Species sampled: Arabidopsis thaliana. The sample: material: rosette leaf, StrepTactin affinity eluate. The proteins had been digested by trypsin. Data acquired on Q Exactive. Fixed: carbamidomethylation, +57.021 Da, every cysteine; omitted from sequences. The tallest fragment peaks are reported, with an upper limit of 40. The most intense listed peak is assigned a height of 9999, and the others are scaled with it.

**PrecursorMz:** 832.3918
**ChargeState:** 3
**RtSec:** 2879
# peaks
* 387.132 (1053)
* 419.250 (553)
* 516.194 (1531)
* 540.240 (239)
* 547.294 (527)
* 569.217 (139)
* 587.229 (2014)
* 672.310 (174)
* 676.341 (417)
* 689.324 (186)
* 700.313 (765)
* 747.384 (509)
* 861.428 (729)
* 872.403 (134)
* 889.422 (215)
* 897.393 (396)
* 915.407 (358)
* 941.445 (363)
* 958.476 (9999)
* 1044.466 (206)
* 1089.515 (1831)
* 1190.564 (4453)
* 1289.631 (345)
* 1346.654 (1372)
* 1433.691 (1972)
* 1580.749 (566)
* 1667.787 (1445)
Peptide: S(+27.99)AAEEALQSFSGVTMPNAEQPFR
ID confidence: 55%
Next best: (+27.99)-SAAEEALQSFSGVTMPNAEQPFR (confidence 20%)
These differ only in where the modification sits.
Peak identities (best match):
  516.194 b5
  540.240 internal PNAEQ
  547.294 y4
  569.217 b6-H2O
  587.229 b6
  676.341 y5
  700.313 b7
  747.384 y6
  861.428 y7
  889.422 y16-H2O++
  897.393 b9-H2O
  915.407 b9
  941.445 y8-NH3
  958.476 y8
  1044.466 b10-H2O
  1089.515 y9
  1190.564 y10
  1289.631 y11
  1346.654 y12
  1433.691 y13
  1580.749 y14
  1667.787 y15